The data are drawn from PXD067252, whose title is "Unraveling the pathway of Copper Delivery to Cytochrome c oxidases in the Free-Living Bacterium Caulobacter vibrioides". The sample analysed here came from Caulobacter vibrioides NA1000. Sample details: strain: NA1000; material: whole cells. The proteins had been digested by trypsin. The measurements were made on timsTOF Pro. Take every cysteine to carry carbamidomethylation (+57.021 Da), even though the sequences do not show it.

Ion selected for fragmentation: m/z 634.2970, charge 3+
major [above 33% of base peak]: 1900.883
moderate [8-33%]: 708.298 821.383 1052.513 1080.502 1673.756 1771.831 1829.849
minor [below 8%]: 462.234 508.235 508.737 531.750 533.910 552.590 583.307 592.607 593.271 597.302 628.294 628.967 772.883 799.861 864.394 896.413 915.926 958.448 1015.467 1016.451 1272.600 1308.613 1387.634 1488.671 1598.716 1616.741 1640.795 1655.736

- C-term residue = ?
  R, that is, arginine.

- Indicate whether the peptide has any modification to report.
  Nope.

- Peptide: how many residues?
  A total of 18 residues.

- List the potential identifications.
  #1 AGVGQTDKEGHIDMSAER: 0.99

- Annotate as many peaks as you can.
  y4 at 462.234, y5 at 593.271, y6 at 708.298, y7 at 821.383, y8 at 958.448, y9 at 1015.467, y9^2 at 508.235, y11 at 1272.600, y12 at 1387.634, y13 at 1488.671, y14 at 1616.741, y15 at 1673.756, y17 at 1829.849, b11 at 1080.502, b12^2 at 597.302, b13 at 1308.613, y14-18 at 1598.716, y14-18^2 at 799.861, y15-18 at 1655.736, b11-18^2 at 531.750, a11 at 1052.513, precursor-18^3 at 628.294, precursor at 1900.883